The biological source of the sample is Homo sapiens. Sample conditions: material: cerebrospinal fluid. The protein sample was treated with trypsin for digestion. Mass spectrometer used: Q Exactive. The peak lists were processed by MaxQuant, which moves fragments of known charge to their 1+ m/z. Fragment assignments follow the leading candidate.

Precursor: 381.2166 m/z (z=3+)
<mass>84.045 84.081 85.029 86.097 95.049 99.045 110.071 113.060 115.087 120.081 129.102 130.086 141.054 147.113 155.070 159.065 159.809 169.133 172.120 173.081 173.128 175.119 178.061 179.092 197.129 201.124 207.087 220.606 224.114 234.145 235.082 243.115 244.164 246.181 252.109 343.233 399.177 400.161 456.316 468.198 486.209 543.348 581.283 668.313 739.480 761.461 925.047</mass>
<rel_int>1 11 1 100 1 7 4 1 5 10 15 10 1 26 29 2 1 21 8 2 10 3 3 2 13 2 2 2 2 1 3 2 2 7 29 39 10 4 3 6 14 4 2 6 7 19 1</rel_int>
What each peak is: 147.113: y1 +K, 246.181: y2 +V, 343.233: y3 +P, 172.120: y3^2+, 456.316: y4 +I, 543.348: y5 +S, 252.109: b2 +[+57.0215]-GH, 399.177: b3 +F, 486.209: b4 +S, 129.102: y1-H2O, 130.086: y1-NH3, 468.198: b4-H2O, 581.283: b5-H2O, 668.313: b6-H2O, 224.114: a2, 169.133: int(PV-CO), 173.128: int(SI-CO), 197.129: int(PV), 201.124: int(SI), 84.081: imm. K-NH3, 86.097: imm. L/I, 110.071: imm. H, 120.081: imm. F
Proposed peptide: [+57.0215]-GHFSISIPVK, 55%; else GH[+57.0215]FSISIPVK, 20%
The site of the modification is ambiguous.
Measured neutral mass: 1140.628 Da